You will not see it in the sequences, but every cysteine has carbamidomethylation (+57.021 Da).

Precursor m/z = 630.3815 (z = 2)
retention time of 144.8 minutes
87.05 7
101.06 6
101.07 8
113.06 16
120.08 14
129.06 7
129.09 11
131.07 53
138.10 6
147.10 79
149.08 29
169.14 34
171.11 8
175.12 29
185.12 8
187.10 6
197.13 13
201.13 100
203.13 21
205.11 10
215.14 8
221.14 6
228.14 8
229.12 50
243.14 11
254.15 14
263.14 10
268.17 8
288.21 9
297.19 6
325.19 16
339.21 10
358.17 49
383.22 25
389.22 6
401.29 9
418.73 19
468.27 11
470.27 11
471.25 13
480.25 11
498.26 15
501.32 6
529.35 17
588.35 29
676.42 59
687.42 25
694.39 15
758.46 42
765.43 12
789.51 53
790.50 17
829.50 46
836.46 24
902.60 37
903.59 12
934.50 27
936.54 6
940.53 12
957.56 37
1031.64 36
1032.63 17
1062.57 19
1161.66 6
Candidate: DIELLFQLLR, probability 99%
Elemental formula: C59H98N14O16
Monoisotopic mass: 1258.7285 Da
Precursor error: +15.8 ppm
Intensity explained: 35%
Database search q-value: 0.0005
Protein match: Transformation/transcription domain-associated protein (TRRAP, Q9Y4A5)
Location: 1710-1719
Specificity: one end was not made by the enzyme
Order not shown by the fragments: D1-I2
Matched peaks:
m/z 201.13: a2
m/z 676.42: y5
m/z 789.51: y6
m/z 229.12: b2
m/z 358.17: b3
m/z 902.60: y7
m/z 1031.64: y8
m/z 175.12: y1
m/z 529.35: y4
m/z 120.08: imm. F
m/z 288.21: y2
m/z 401.29: y3
m/z 101.07: imm. Q
m/z 389.22: internal LFQ

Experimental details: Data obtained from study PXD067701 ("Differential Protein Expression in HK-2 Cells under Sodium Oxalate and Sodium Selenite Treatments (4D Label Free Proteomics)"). The sample is from Homo sapiens. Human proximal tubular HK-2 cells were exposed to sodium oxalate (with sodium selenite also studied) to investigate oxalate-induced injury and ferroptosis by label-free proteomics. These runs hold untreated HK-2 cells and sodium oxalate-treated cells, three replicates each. Experimental condition: strain: HK-2; material: cells. For digestion, trypsin was used. The spectra come from Q Exactive, and fragmentation was by HCD.